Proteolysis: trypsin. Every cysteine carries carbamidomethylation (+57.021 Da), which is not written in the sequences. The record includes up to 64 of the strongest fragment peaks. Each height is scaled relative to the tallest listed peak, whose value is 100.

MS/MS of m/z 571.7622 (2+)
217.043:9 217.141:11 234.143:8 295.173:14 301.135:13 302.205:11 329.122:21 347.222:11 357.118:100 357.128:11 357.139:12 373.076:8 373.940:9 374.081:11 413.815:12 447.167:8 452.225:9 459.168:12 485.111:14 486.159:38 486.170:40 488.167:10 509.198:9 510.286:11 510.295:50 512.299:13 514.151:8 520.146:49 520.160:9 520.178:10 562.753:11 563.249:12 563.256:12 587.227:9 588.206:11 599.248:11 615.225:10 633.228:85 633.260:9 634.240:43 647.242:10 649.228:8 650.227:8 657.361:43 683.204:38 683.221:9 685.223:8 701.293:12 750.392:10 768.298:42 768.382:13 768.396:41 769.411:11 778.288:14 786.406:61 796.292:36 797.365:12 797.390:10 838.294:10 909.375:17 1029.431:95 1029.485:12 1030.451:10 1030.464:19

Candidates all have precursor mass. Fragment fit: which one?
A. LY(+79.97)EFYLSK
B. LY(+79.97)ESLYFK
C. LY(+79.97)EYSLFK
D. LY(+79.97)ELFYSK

Option A.

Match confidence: 0.99
Explained peaks: 234.143 y2, 329.122 a2, 347.222 y3, 357.118 b2, 373.076 int(Y(+79.97)E), 486.159 b3, 510.295 y4, 520.146 int(Y(+79.97)EF), 562.753 p-H2O^2+, 563.249 p-NH3^2+, 563.256 p-H2O^2+ M+1, 615.225 b4-H2O, 633.228 b4, 657.361 y5, 683.204 int(Y(+79.97)EFY), 768.298 a5, 768.396 y6-H2O, 778.288 b5-H2O, 786.406 y6, 796.292 b5, 909.375 b6, 1029.431 y7